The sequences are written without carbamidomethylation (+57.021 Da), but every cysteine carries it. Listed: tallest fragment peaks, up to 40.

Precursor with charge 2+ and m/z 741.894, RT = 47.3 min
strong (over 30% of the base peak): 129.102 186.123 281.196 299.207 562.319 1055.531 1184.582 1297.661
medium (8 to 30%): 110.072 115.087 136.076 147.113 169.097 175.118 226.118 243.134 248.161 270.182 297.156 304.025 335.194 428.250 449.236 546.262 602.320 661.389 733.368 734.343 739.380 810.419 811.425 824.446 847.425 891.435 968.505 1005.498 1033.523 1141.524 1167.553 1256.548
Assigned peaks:
m/z 147.113: y1 +K
m/z 248.161: y2 +T
m/z 335.194: y3 +S
m/z 449.236: y4 +N
m/z 562.319: y5 +L
m/z 661.389: y6 +V
m/z 824.446: y7 +Y
m/z 968.505: y9 +GS
m/z 1055.531: y10 +S
m/z 1184.582: y11 +E
m/z 1297.661: y12 +L
m/z 186.123: b2 +GK
m/z 299.207: b3 +L
m/z 428.250: b4 +E
m/z 129.102: y1-H2O
m/z 1167.553: y11-NH3
m/z 169.097: b2-NH3
m/z 281.196: b3-H2O
m/z 243.134: int(LE)
m/z 136.076: Imm-Y
Peptide call: GKLESGSYVLNSTK (prob. 0.99)
Modified residues: none
Calculated mass: 1481.7726 Da
Share of listed intensity explained: 72%
Bonds covered: 11 of 13
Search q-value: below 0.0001
From protein: Elongation factor G (fusA, A0AAI8MNR2)
Organism: Helicobacter cinaedi
Measured neutral mass: 1481.773 Da

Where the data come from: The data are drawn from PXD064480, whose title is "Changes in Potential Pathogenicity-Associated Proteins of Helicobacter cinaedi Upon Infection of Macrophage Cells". Taxon: Helicobacter cinaedi CCUG 18818 = ATCC BAA-847. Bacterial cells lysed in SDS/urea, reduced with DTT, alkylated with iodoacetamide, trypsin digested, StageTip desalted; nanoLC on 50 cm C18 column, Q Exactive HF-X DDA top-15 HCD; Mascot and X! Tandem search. Sample conditions: strain: ATCC BAA-847. Protease used: trypsin.